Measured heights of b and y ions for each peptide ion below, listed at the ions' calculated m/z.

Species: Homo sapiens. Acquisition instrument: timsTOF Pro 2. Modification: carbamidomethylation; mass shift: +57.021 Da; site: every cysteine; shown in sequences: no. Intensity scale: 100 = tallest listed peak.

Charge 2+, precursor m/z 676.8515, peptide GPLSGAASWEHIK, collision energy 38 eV
355.198	100	b4
397.256	96	y3
526.298	65	y4
712.378	55	y5
799.410	38	y6
870.447	46	y7
941.484	47	y8
956.447	50	b10
998.505	74	y9
1085.537	38	y10
1198.621	6	y11

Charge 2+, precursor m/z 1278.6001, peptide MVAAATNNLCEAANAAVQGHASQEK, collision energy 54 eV
491.246	77	y4
562.283	61	y5
659.318	100	b7
756.363	60	y7
884.422	79	y8
886.445	64	b9
1054.528	39	y10
1670.755	35	y16

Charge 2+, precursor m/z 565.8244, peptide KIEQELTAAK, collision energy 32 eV
218.150	24	y2
242.186	18	b2
289.187	16	y3
371.229	20	b3
390.235	24	y4
499.287	19	b4
503.319	28	y5
628.330	11	b5
632.361	9	y6
741.414	8	b6
760.420	36	y7
842.462	9	b7
889.463	100	y8
913.499	21	b8
984.536	13	b9
1002.547	34	y9

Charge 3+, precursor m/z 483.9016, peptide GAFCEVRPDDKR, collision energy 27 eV
303.214	100	y2
418.241	18	y3
443.249	43	y7++
507.770	40	y8++
587.785	76	y9++
630.321	19	y5
661.320	80	y10++

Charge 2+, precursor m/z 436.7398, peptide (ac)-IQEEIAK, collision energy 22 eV
218.150	10	y2
284.160	14	b2
413.203	22	b3
460.277	16	y4
542.246	9	b4
589.319	100	y5
655.330	6	b5
726.367	3	b6

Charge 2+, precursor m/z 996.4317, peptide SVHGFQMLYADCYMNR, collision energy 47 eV
324.167	52	b3
381.188	59	b4
420.202	86	y3
656.315	65	b6
743.296	52	y5
787.356	53	b7
858.323	39	y6
900.440	38	b8
929.360	50	y7
1092.424	81	y8
1205.508	31	y9
1249.567	36	b11
1336.548	100	y10
1464.607	55	y11
1611.675	93	y12

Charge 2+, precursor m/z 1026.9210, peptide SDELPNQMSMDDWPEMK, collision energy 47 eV
332.109	100	b3
445.193	55	b4
504.249	60	y4
805.355	38	y6
920.382	72	y7
1051.422	63	y8
1511.596	29	y12